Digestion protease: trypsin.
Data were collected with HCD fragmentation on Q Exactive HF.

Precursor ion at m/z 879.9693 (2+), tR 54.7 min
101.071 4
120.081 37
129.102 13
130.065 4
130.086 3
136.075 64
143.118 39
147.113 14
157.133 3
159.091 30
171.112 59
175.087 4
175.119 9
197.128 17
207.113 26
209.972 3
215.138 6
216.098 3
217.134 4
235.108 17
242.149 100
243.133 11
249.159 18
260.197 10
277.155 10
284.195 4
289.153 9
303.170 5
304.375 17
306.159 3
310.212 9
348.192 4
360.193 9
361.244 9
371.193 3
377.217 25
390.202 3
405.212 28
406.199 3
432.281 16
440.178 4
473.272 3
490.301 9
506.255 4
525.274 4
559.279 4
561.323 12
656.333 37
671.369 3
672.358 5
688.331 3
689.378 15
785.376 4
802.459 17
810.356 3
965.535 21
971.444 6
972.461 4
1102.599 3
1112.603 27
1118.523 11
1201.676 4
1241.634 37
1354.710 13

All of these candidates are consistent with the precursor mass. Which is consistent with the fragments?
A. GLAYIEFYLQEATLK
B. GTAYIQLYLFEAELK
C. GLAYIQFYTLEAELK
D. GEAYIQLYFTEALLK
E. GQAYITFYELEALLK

A, that is, GLAYIEFYLQEATLK.

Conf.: confident, 99%
Matched peaks: imm Q 101.071, imm F 120.081, y_1-H2O 129.102, y_1-NH3 130.086, imm Y 136.075, a_2 143.118, y_1 147.113, b_2 171.112, internal TL-H2O 197.128, internal AY-CO 207.113, internal TL 215.138, internal AY 235.108, b_3 242.149, internal IE 243.133, internal YI-CO 249.159, y_2 260.197, internal YI 277.155, internal LAY 348.192, y_3 361.244, internal LQE 371.193, a_4 377.217, internal IEF 390.202, b_4 405.212, internal YIE 406.199, y_4 432.281, internal EFY 440.178, y_5 561.323, y_6-H2O 671.369, y_6-NH3 672.358, y_6 689.378, y_7 802.459, y_8 965.535, y_9 1112.603, y_10 1241.634, y_11 1354.710